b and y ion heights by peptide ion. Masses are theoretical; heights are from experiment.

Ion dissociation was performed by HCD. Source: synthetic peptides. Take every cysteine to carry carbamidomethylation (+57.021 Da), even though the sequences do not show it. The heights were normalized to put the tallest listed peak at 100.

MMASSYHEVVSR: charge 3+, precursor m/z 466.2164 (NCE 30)
175.119 [6] y1 | 262.151 [6] y2 | 263.088 [12] b2 | 334.125 [2] b3 | 361.219 [11] y3
363.698 [34] y6^2 | 445.230 [15] y7^2 | 460.288 [20] y4 | 488.746 [23] y8^2 | 532.262 [43] y9^2
567.781 [100] y10^2 | 589.330 [42] y5 | 633.301 [46] y11^2 | 726.389 [37] y6 | 889.453 [10] y7
976.485 [8] y8 | 1063.517 [8] y9 | 1134.554 [2] y10

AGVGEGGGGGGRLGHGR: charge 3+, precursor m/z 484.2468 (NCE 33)
129.066 [2] b2 | 175.119 [2] y1 | 228.134 [2] b3 | 232.140 [1] y2 | 285.156 [1] b4
426.221 [1] y4 | 433.739 [2] y9^2 | 462.250 [3] y10^2 | 490.760 [7] y11^2 | 519.271 [49] y12^2
539.305 [2] y5 | 583.792 [18] y13^2 | 612.303 [100] y14^2 | 661.837 [4] y15^2 | 690.348 [5] y16^2

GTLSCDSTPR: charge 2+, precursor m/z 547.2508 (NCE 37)
159.076 [13] b2 | 175.119 [9] y1 | 272.172 [20] y2 | 359.193 [3] b4 | 368.158 [6] y6^2
373.219 [6] y3 | 460.251 [52] y4 | 575.278 [37] y5 | 735.309 [65] y6 | 822.341 [100] y7
935.425 [19] y8